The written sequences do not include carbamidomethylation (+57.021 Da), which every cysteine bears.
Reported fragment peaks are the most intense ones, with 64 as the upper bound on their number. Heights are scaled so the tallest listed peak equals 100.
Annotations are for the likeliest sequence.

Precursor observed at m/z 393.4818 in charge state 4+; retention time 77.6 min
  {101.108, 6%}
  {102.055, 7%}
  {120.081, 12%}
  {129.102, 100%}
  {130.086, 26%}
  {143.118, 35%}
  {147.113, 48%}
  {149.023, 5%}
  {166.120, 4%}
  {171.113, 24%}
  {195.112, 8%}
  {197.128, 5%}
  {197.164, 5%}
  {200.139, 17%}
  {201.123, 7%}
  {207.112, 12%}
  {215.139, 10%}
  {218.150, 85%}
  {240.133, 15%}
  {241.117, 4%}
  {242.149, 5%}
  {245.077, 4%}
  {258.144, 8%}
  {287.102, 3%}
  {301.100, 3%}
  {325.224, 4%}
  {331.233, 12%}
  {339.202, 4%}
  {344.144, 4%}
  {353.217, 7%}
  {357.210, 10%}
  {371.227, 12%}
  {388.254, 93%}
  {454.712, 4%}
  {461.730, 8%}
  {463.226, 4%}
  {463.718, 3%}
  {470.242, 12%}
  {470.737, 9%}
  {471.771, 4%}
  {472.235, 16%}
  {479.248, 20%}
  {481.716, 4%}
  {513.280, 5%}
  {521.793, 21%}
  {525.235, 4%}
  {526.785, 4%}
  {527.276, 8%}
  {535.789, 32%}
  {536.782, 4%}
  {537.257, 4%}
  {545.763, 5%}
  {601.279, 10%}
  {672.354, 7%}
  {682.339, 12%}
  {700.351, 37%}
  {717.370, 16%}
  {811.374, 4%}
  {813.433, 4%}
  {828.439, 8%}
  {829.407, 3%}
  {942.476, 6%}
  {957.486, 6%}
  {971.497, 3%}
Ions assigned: 129.102 -> y1-H2O, 388.254 -> y4, 218.150 -> y2, 147.113 -> y1, 700.351 -> b6, 143.118 -> LG-CO internal, 535.789 -> b9++, 130.086 -> y1-NH3, 171.113 -> LG internal, 479.248 -> b8++, 200.139 -> y2-H2O, 472.235 -> b4, 240.133 -> b2-H2O, 682.339 -> b6-H2O, 470.242 -> b8-H2O++, 371.227 -> y4-NH3, 331.233 -> y3, 601.279 -> b5, 357.210 -> b3, 470.737 -> b8-NH3++, 527.276 -> b9-NH3++, 828.439 -> b7, 258.144 -> b2, 672.354 -> a6, 201.123 -> y2-NH3, 102.055 -> imm. E, 957.486 -> b8, 101.108 -> a1, 242.149 -> GIA internal, 344.144 -> EVD internal, 526.785 -> b9-H2O++, 339.202 -> b3-H2O, 166.120 -> y3++, 245.077 -> DE internal, 241.117 -> b2-NH3
Match: KEVDEVKELLGIAK
Confidence: almost certain, 99%
Elemental formula: C70H123N17O23; Theoretical neutral mass: 1569.8978 Da; Precursor error: +0.2 ppm; Share of listed intensity explained: 80%; Bond coverage: 12 of 13; Measured neutral mass: 1569.898 Da

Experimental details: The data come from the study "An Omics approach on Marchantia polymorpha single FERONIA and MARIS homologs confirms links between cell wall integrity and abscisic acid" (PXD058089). The sample comes from Marchantia polymorpha. Sample conditions: run type: fraction series; material: thallus with rhizoids; pooled conditions: Tak-1, Tak-2, Mpfer-1, Mpmri-1; extract: strong cation exchange fractionation; fraction: SCX fraction 8. Enzymatic digestion was performed using trypsin. These are HCD spectra acquired on Q Exactive Plus.